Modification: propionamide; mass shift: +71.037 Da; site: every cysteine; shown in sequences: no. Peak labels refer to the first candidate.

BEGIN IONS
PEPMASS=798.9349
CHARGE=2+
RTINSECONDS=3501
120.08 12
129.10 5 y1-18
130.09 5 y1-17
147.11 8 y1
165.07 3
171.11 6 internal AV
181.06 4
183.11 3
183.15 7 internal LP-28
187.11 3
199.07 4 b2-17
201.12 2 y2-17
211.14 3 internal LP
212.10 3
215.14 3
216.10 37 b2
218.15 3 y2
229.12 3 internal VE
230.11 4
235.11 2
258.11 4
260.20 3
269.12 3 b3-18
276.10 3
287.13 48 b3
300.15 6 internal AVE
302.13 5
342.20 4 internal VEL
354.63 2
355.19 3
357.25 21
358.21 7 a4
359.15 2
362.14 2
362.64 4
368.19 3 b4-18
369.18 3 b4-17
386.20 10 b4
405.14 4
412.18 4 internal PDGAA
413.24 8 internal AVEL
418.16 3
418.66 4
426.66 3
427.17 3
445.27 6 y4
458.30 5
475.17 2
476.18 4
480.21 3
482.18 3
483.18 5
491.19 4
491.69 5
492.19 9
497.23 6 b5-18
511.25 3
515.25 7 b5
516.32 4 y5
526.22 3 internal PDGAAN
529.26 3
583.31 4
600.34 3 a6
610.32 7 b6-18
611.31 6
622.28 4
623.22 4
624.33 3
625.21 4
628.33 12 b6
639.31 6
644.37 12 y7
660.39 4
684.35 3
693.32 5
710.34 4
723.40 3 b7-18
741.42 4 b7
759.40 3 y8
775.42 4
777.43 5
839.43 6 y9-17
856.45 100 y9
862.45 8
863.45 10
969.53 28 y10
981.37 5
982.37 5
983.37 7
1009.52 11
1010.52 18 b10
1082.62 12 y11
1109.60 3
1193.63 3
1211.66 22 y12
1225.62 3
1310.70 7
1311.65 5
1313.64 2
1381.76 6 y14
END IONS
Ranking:
- SQAVELLPDGAANLAK (prob. 0.99)
Error: +2.1 ppm
Intensity explained: 62%
From protein: Coiled-coil domain-containing protein 22 (CCDC22, Q1RMI8)
Residues: 387-402
Taxon: Bos taurus
Measured neutral mass: 1595.855 Da
Order not shown by the fragments: S1-Q2, N13-L14
Probably mixed in: M[+15.9949]QEAM[+15.9949]TQEVSDVFSDTTTPIK (3+), giving 260.20: y2, 276.10: b2, 357.25: y3, 405.14: b3, 458.30: y4, 623.22: b5, 660.39: y6, 775.42: y7, 862.45: y8, 981.37: b8, 1009.52: y9

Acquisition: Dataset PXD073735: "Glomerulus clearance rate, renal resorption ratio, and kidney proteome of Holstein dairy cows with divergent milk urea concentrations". This one is from Bos taurus. Digestion protease: trypsin. Instrument: Q Exactive HF.